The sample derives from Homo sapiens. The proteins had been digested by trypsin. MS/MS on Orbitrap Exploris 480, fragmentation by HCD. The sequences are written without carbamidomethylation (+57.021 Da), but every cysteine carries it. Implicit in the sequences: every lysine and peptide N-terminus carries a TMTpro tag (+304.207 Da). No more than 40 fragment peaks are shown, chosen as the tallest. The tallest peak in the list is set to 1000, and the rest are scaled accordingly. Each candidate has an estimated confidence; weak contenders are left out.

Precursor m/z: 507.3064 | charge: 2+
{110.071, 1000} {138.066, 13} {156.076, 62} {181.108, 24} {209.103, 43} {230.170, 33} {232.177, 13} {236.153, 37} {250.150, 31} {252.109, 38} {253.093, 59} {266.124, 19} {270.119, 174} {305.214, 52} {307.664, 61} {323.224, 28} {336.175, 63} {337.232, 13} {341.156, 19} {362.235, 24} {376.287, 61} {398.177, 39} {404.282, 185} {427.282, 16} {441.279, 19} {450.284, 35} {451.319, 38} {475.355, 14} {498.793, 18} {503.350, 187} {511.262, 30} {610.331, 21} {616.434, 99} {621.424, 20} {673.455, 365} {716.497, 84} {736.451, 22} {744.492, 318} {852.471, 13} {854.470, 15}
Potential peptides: {"VVLGAHN": "99%"}
Modified residues: only the fixed ones; Chemical formula: C39[13C]7H77N11[15N]2O12; Backbone bonds with an ion: 6 of 6; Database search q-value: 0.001
Labelled peaks:
{110.071, 1000}(immonium H) {138.066, 13}(n/a) {156.076, 62}(n/a) {181.108, 24}(internal-AH-CO) {209.103, 43}(internal-AH) {230.170, 33}(n/a) {232.177, 13}(n/a) {236.153, 37}(n/a) {250.150, 31}(n/a) {252.109, 38}(y2-H2O) {253.093, 59}(y2-NH3) {266.124, 19}(internal-GAH) {270.119, 174}(y2) {305.214, 52}(tag ion) {307.664, 61}(n/a) {323.224, 28}(n/a) {336.175, 63}(n/a) {337.232, 13}(n/a) {341.156, 19}(y3) {362.235, 24}(n/a) {376.287, 61}(a1) {398.177, 39}(y4) {404.282, 185}(b1) {427.282, 16}(n/a) {441.279, 19}(b6 2+) {450.284, 35}(n/a) {451.319, 38}(n/a) {475.355, 14}(a2) {498.793, 18}(precursor-NH3 2+) {503.350, 187}(b2) {511.262, 30}(y5) {610.331, 21}(y6) {616.434, 99}(b3) {621.424, 20}(n/a) {673.455, 365}(b4) {716.497, 84}(a5) {736.451, 22}(n/a) {744.492, 318}(b5) {852.471, 13}(n/a) {854.470, 15}(n/a)